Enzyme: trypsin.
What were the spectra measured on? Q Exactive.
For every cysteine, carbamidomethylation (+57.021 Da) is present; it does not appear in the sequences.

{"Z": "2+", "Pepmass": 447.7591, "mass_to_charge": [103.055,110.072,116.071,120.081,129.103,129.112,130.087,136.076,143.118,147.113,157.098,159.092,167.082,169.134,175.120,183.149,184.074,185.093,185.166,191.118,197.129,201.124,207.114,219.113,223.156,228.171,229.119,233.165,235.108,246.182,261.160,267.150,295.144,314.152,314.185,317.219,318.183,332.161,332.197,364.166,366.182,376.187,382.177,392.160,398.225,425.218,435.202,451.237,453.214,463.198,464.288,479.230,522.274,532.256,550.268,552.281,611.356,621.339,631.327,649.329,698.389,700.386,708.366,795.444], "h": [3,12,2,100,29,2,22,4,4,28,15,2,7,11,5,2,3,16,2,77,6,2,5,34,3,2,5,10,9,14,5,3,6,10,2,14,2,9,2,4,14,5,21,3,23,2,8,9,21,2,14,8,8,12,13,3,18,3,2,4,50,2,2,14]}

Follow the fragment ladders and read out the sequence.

In neutral form, the 2+ precursor at m/z 447.7591 has a mass of 893.504 Da.

y ladder, starting at 19.018 for water plus a proton, read from the C-terminus:
y1 147.113: +128.095 = K
y2 246.182: +99.069 = V
y3 317.219: +71.037 = A
y4 464.288: +147.069 = F
y5 611.356: +147.068 = F
y6 698.389: +87.033 = S
y7 795.444: +97.055 = P
How far from the last y ion to MH+? 99.07 = V

Record: peptide VPSFFAVK, matched; mass 893.501 Da, calculated.

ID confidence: very strong, 99%
Peak identities: 120.081 -> imm. F, 129.103 -> y1-H2O, 130.087 -> y1-NH3, 147.113 -> y1, 157.098 -> int. PS-CO, 167.082 -> int. PS-H2O, 169.134 -> a2, 185.093 -> int. PS, 191.118 -> int. FA-CO, 197.129 -> b2, 207.114 -> int. SF-CO, 219.113 -> int. FA, 228.171 -> y2-H2O, 235.108 -> int. SF, 246.182 -> y2, 267.150 -> int. FF-CO, 295.144 -> int. FF, 314.152 -> int. PSF-H2O, 317.219 -> y3, 318.183 -> int. FAV, 332.161 -> int. PSF, 364.166 -> int. SFF-H2O, 366.182 -> int. FFA, 382.177 -> int. SFF, 398.225 -> y7^2, 453.214 -> int. SFFA, 464.288 -> y4, 479.230 -> int. PSFF, 550.268 -> int. PSFFA, 611.356 -> y5, 631.327 -> b6-H2O, 698.389 -> y6, 795.444 -> y7